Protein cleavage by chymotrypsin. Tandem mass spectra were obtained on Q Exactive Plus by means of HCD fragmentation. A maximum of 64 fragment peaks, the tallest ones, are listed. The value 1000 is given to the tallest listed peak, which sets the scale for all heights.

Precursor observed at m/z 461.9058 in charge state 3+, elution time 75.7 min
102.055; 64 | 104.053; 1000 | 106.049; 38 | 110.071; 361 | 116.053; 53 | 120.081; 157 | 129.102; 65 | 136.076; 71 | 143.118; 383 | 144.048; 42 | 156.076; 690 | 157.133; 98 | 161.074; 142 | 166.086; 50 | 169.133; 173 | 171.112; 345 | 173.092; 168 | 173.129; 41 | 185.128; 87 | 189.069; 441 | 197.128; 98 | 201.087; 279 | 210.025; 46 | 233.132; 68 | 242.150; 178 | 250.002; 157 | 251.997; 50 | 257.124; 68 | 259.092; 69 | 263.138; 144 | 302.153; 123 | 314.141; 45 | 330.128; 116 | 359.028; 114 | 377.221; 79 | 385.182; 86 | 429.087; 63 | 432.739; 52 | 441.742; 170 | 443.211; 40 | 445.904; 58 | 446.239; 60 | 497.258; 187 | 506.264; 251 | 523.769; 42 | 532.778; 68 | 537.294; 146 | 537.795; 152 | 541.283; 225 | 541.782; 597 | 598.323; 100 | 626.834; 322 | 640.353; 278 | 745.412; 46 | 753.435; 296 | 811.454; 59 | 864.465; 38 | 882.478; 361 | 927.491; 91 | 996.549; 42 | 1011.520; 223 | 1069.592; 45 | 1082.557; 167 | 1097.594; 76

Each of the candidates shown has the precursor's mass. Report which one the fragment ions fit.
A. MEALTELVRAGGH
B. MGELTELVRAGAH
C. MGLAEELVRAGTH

C

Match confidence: 99%
Interpreted peaks:
104.053  Imm-M
156.076  y1
541.782  y10 2+
189.069  b2
143.118  GL-CO internal
110.071  Imm-H
882.478  y8
171.112  GL internal
626.834  y12 2+
753.435  y7
201.087  AE internal
640.353  y6
506.264  y9 2+
541.283  y5
1011.520  y9
497.258  y9-H2O 2+
242.150  GLA internal
441.742  y8 2+
173.092  AE-CO internal
1082.557  y10
161.074  a2
302.153  b3
330.128  AEE internal
598.323  y11 2+
157.133  LA-CO internal
185.128  LA internal
385.182  y4
377.221  y7 2+
259.092  EE internal
257.124  y2
532.778  y10-H2O 2+
102.055  Imm-E
432.739  y8-H2O 2+
443.211  LAEE internal
864.465  y8-H2O